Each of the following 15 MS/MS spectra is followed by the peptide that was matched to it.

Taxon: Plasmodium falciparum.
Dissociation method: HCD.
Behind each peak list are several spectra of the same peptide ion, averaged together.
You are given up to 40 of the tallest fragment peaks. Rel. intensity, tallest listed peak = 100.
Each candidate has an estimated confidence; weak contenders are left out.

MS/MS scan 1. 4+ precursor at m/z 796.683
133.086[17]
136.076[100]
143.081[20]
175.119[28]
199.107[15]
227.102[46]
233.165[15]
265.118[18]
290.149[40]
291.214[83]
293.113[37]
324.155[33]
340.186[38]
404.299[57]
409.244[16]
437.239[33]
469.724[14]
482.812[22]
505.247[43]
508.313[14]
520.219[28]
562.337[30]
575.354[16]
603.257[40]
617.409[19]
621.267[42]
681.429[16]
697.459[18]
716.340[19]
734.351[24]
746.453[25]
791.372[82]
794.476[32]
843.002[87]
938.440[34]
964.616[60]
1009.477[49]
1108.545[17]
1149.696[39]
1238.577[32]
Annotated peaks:
136.076	Imm-Y
175.119	y1
199.107	int(PE-CO)
227.102	int(PE)
265.118	int(YE-CO)
293.113	int(YE)
324.155	int(PPE)
340.186	int(PEL)
437.239	int(PPEL)
482.812	y7++
520.219	b3
562.337	y14+++
575.354	y9++
603.257	b4-H2O
621.267	b4
681.429	y11++
697.459	y4
716.340	b5-H2O
734.351	b5
791.372	b6
794.476	y13++
843.002	y14++
938.440	b7
964.616	y7
1009.477	b8
1108.545	b9
1149.696	y9
Hits:
  [iTRAQ4plex]-DMETIGFAVYEVPPELVGQPAVHLK[iTRAQ4plex]R: 99%
Share of listed intensity explained: 72%
Order not fixed by the main ion series: D1-E3, Y10-V12, P14-E15, L16-V17, G18-Q19, P20-V22, H23-K25

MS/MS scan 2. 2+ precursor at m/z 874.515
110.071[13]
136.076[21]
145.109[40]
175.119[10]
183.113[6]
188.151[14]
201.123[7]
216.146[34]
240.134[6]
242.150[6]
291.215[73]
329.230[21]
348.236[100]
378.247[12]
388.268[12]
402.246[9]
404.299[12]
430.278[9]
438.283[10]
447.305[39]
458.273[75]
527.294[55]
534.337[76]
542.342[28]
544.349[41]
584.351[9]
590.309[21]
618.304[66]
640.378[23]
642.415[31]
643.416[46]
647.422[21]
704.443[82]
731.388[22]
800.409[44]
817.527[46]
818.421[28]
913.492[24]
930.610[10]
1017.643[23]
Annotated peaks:
145.109	cleaved tag
183.113	int(IS-H2O)
188.151	a1
201.123	int(IS)
216.146	b1
291.215	y1
329.230	b2
348.236	y2
430.278	a3
447.305	y3
458.273	b3
534.337	y4
590.309	a4
618.304	b4
647.422	y5
704.443	y6
731.388	b5
800.409	b6-H2O
817.527	y7
818.421	b6
913.492	b7-H2O
930.610	y8
1017.643	y9
Hits:
  [iTRAQ4plex]-AIEC[Carbamidomethyl]ISIIGLSVGK[iTRAQ4plex]: 99%
Share of listed intensity explained: 72%
Order not fixed by the main ion series: none

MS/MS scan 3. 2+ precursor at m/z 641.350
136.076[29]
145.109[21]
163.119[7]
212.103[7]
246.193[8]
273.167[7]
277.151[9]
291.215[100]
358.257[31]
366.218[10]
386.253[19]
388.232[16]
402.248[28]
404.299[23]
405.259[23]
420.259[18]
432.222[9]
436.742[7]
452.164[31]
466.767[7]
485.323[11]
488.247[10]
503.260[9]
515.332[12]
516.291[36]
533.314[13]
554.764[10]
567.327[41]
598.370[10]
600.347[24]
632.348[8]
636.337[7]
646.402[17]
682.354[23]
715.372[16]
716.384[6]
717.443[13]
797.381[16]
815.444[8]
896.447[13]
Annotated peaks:
145.109	cleaved tag
273.167	b2
291.215	y1
358.257	a3
386.253	b3
402.248	y2-H2O
420.259	y2
485.323	b4
567.327	y3
600.347	b5
632.348	parent-H2O++
682.354	y4
715.372	b6
716.384	b6 M+1
797.381	y5
896.447	y6
Hits:
  [iTRAQ4plex]-AGLVDDFEK[iTRAQ4plex]: 99%
Share of listed intensity explained: 54%
Order not fixed by the main ion series: A1-G2

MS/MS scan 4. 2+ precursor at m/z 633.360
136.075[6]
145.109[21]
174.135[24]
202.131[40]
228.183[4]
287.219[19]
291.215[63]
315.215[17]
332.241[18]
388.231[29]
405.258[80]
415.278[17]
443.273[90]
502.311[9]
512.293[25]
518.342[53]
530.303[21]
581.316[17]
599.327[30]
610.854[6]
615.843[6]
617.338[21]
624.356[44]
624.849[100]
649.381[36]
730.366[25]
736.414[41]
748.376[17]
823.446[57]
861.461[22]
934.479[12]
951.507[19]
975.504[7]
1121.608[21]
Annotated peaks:
145.109	cleaved tag
174.135	a1
202.131	b1
287.219	a2
291.215	y1
315.215	b2
388.231	y2-NH3
405.258	y2
415.278	a3
443.273	b3
502.311	a4
512.293	b4-H2O
518.342	y3
530.303	b4
599.327	b5-H2O
617.338	b5
624.356	parent-H2O++
624.849	parent-NH3++
649.381	y4
730.366	b6-H2O
736.414	y5
748.376	b6
823.446	y6
861.461	b7
934.479	y7-NH3
951.507	y7
975.504	b8
Hits:
  [iTRAQ4plex]-GLQSSMINK[iTRAQ4plex]: 99%
Share of listed intensity explained: 92%
Order not fixed by the main ion series: none

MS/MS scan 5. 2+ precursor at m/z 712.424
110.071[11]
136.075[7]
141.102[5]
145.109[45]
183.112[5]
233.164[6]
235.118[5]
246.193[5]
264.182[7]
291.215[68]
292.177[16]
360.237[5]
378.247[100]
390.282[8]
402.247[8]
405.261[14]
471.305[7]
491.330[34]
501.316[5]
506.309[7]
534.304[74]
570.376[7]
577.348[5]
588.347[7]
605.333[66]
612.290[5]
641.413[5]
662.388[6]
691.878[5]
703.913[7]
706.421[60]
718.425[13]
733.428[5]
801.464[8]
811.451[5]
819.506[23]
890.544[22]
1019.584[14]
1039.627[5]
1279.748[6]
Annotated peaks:
145.109	cleaved tag
264.182	a1
291.215	y1
292.177	b1
360.237	y2-H2O
378.247	y2
405.261	b2
491.330	y3
506.309	a3
534.304	b3
588.347	y4-NH3
703.913	parent-NH3++
706.421	y5
718.425	b5
801.464	b6-H2O
819.506	y6
890.544	y7
1019.584	y8
Hits:
  [iTRAQ4plex]-FIEAITNISK[iTRAQ4plex]: 99%
Share of listed intensity explained: 73%
Order not fixed by the main ion series: T6-N7

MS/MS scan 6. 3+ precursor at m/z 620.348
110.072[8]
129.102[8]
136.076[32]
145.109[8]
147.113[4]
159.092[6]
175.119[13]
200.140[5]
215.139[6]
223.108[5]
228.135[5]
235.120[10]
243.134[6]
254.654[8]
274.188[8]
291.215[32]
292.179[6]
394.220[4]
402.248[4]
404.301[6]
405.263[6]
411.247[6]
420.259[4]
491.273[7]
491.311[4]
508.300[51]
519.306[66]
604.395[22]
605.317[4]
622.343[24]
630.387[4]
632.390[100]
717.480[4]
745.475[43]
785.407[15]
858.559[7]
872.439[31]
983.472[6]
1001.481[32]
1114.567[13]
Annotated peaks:
110.072	Imm-H
136.076	Imm-Y
145.109	cleaved tag
175.119	y1
200.140	int(LN-CO)
215.139	int(IE-CO)
228.135	int(LN)
235.120	int(PH)
243.134	int(IE)
254.654	y4++
274.188	y2
292.179	b1
394.220	y3-NH3
405.263	b2
411.247	y3
491.273	y4-NH3
491.311	a3
508.300	y4
519.306	b3
604.395	a4
605.317	y5-NH3
622.343	y5
632.390	b4
717.480	a5
745.475	b5
785.407	y6
858.559	b6
872.439	y7
983.472	y8-H2O
1001.481	y8
1114.567	y9
Hits:
  [iTRAQ4plex]-FLNLLIESYNPHVR: 99%
Share of listed intensity explained: 88%
Order not fixed by the main ion series: none

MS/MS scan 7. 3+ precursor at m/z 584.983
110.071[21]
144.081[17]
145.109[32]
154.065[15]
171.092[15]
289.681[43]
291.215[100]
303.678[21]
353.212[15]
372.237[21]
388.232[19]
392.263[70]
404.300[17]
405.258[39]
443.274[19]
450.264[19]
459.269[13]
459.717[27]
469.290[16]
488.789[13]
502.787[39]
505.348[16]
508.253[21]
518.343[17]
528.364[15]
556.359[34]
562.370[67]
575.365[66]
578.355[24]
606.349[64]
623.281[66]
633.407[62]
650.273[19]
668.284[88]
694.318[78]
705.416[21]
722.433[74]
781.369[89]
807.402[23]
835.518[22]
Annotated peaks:
110.071	Imm-H
145.109	cleaved tag
291.215	y1
388.232	y2-NH3
405.258	y2
459.717	b6++
518.343	y3
575.365	y4
650.273	b4-H2O
668.284	b4
722.433	y5
781.369	b5
835.518	y6
Hits:
  [iTRAQ4plex]-FC[Carbamidomethyl]SEIHLFGINK[iTRAQ4plex]: 99%
Share of listed intensity explained: 42%
Order not fixed by the main ion series: F1-E4

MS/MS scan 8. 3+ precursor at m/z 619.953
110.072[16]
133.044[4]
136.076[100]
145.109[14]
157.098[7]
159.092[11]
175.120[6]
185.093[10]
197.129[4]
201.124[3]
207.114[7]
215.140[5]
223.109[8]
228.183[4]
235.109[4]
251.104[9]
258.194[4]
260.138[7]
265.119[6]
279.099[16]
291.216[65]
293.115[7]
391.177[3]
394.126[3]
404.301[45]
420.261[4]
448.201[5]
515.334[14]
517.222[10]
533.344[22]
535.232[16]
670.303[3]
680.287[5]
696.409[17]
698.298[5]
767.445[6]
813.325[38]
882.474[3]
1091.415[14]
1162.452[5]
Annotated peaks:
136.076	Imm-Y
145.109	cleaved tag
207.114	int(AY-CO)
223.109	int(SY-CO)
235.109	int(AY)
251.104	int(SY)
260.138	b1
265.119	int(YE-CO)
279.099	int(YD)
291.216	y1
293.115	int(YE)
391.177	b2
394.126	int(DYD)
404.301	y2
448.201	b3
515.334	y3-H2O
517.222	b4-H2O
533.344	y3
535.232	b4
670.303	a5
680.287	b5-H2O
696.409	y4
698.298	b5
767.445	y5
813.325	b6
882.474	y6
1091.415	b8
1162.452	b9
Hits:
  [iTRAQ4plex]-DMGSYDYDAYELK[iTRAQ4plex]: 99%
Share of listed intensity explained: 85%
Order not fixed by the main ion series: none

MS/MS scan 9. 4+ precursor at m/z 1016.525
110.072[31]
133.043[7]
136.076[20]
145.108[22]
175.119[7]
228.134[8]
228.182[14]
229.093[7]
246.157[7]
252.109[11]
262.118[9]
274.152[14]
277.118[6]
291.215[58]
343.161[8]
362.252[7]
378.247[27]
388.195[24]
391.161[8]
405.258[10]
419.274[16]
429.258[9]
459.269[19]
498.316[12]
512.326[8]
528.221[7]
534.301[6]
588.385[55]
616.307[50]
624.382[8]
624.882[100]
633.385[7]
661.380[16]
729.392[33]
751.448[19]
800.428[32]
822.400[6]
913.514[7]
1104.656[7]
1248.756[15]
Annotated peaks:
110.072	Imm-H
136.076	Imm-Y
145.108	cleaved tag
228.134	int(LN)
229.093	int(NN)
246.157	a1
252.109	int(HN)
262.118	int(NF)
274.152	b1
277.118	int(FE)
291.215	y1
343.161	int(NVE)
378.247	y2
388.195	b2
391.161	int(NFE)
459.269	a3
498.316	int(PQK[iTRAQ4plex])
512.326	y6++
528.221	int(HNFE)
588.385	y4
616.307	b4
624.882	y8++
661.380	int(PQK[iTRAQ4plex]Y)
729.392	b5
751.448	y5
800.428	b6
913.514	b7
1248.756	y8
Hits:
  [iTRAQ4plex]-ENVELALNNNDIHNFEIYGENLDPQK[iTRAQ4plex]YPLSK[iTRAQ4plex]: 90%
Share of listed intensity explained: 86%
Order not fixed by the main ion series: V3-E4, N8-D23, P24-Q25, P28-L29

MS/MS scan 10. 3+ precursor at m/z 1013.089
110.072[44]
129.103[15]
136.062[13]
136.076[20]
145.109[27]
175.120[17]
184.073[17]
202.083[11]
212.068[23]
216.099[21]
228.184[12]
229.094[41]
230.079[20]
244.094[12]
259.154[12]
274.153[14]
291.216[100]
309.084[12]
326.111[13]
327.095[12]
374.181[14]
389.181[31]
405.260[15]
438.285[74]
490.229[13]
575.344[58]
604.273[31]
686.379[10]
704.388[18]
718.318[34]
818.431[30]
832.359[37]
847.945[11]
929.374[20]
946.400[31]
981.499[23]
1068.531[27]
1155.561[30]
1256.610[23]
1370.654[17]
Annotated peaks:
110.072	Imm-H
136.076	Imm-Y
145.109	cleaved tag
202.083	int(DN-CO)
216.099	int(TN)
229.094	int(NN)
230.079	int(DN)
244.094	int(NE)
274.153	b1
291.216	y1
389.181	b2
438.285	y2
490.229	b3
575.344	y3
604.273	b4
686.379	y4-H2O
704.388	y4
718.318	b5
818.431	y5
832.359	b6
929.374	b7-NH3
946.400	b7
981.499	y6
1068.531	y7
1155.561	y8
1256.610	y9
1370.654	y10
Hits:
  [iTRAQ4plex]-EDTNNNNC[Carbamidomethyl]SDNNMNTSSYNEHFK[iTRAQ4plex]: 99%
Share of listed intensity explained: 82%
Order not fixed by the main ion series: C8-M13

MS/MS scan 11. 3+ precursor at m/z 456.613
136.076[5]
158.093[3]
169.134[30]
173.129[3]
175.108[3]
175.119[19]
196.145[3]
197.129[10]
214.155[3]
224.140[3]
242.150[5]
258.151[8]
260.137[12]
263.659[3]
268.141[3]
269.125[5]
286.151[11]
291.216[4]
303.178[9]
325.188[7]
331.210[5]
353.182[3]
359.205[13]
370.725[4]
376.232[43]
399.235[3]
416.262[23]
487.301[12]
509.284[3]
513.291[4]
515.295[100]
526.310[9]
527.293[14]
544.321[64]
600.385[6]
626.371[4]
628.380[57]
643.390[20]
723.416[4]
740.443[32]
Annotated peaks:
158.093	y1-NH3
169.134	int(PV-CO)
175.119	y1
197.129	int(PV)
214.155	int(QL-CO)
242.150	int(QL)
260.137	b1
286.151	y2-NH3
303.178	y2
325.188	int(PVQ)
331.210	a2
359.205	b2
370.725	y6++
399.235	y3-NH3
416.262	y3
526.310	y4-H2O
527.293	y4-NH3
544.321	y4
643.390	y5
723.416	y6-NH3
740.443	y6
Hits:
  [iTRAQ4plex]-DVRIPVQLQR: 99%
Share of listed intensity explained: 53%
Order not fixed by the main ion series: R3-I4

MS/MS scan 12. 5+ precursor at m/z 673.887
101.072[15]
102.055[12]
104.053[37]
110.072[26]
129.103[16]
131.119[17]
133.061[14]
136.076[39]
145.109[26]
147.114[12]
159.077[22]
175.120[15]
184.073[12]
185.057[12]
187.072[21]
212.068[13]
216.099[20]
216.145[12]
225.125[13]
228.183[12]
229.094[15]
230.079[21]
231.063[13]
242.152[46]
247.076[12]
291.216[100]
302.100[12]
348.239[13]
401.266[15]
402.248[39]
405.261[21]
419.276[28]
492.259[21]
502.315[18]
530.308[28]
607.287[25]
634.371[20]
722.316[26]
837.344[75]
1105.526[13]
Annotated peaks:
101.072	Imm-Q
102.055	Imm-E
104.053	Imm-M
145.109	cleaved tag
159.077	int(AS)
187.072	int(DA)
216.099	int(NT)
216.145	b1
230.079	int(DN)
231.063	int(DD)
247.076	int(DM)
291.216	y1
302.100	int(DAD)
401.266	y2-H2O
402.248	y2-NH3
419.276	y2
492.259	b3
530.308	y3-NH3
607.287	b4
634.371	y4
722.316	b5
837.344	b6
Hits:
  [iTRAQ4plex]-AFEDDDMDADNTEDDK[iTRAQ4plex]DEADDASQQK[iTRAQ4plex]: 90%
Share of listed intensity explained: 65%
Order not fixed by the main ion series: F2-E3, M7-A22, S23-Q24

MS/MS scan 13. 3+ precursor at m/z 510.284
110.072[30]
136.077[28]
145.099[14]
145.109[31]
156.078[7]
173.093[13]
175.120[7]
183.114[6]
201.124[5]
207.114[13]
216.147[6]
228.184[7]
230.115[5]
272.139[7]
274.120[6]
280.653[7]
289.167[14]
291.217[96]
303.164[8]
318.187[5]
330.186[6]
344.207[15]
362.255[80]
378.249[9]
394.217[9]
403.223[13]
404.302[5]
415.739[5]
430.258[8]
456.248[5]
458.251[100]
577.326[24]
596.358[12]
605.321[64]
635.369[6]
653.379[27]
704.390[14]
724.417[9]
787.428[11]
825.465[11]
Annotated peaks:
145.099	int(TA-CO)
145.109	cleaved tag
173.093	int(TA)
183.114	int(VT-H2O)
201.124	int(VT)
216.147	b1
230.115	int(TAG)
291.217	y1
318.187	y5-H2O++
344.207	b2
362.255	y2
430.258	a3
458.251	b3
577.326	a4
596.358	y4
605.321	b4
635.369	y5-H2O
653.379	y5
704.390	b5
724.417	y6
787.428	b6-H2O
825.465	y7
Hits:
  [iTRAQ4plex]-AQNFVTAGSFAK[iTRAQ4plex]: 99%
Share of listed intensity explained: 75%
Order not fixed by the main ion series: S9-F10

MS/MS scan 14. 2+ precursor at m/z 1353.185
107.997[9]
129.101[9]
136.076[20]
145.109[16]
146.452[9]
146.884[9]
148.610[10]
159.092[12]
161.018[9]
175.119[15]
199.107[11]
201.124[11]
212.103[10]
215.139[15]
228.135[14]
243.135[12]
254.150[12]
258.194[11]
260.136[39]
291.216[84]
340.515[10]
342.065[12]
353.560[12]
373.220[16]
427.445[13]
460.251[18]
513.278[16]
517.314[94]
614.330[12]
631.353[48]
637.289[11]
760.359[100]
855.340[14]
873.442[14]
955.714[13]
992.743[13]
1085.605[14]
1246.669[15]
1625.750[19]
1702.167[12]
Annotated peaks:
145.109	cleaved tag
201.124	int(IS)
212.103	int(NP)
228.135	int(IN)
260.136	b1
291.216	y1
373.220	b2
460.251	b3
513.278	b4-H2O
517.314	y3
614.330	y4-NH3
631.353	y4
760.359	b6
873.442	b7
1085.605	y8
Hits:
  [iTRAQ4plex]-DISANDINASFNDVLNNINPEK[iTRAQ4plex]: 90%
Share of listed intensity explained: 62%
Order not fixed by the main ion series: A4-D6, N8-V14, L15-I18, P20-E21

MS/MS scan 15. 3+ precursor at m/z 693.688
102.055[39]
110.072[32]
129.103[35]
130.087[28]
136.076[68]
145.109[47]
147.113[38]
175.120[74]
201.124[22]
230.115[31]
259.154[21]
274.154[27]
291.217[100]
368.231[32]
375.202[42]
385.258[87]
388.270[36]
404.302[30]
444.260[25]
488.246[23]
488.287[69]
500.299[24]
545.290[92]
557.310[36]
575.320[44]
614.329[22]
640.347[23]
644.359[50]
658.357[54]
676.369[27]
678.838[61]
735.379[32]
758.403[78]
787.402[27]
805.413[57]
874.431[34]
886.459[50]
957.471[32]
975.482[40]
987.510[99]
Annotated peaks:
102.055	Imm-E
145.109	cleaved tag
175.120	y1
201.124	int(IS)
230.115	int(TQ)
274.154	b1
368.231	y3-NH3
375.202	b2
385.258	y3
488.287	b3
545.290	y4
557.310	b4-H2O
575.320	b4
644.359	y5
658.357	b5-H2O
676.369	b5
758.403	y6
787.402	b6-H2O
805.413	b6
874.431	b7-H2O
886.459	y7
975.482	b8-H2O
987.510	y8
Hits:
  [iTRAQ4plex]-ETISTESTVTQNVC[Carbamidomethyl]PLR: 99%
Share of listed intensity explained: 65%
Order not fixed by the main ion series: S7-V9, P15-L16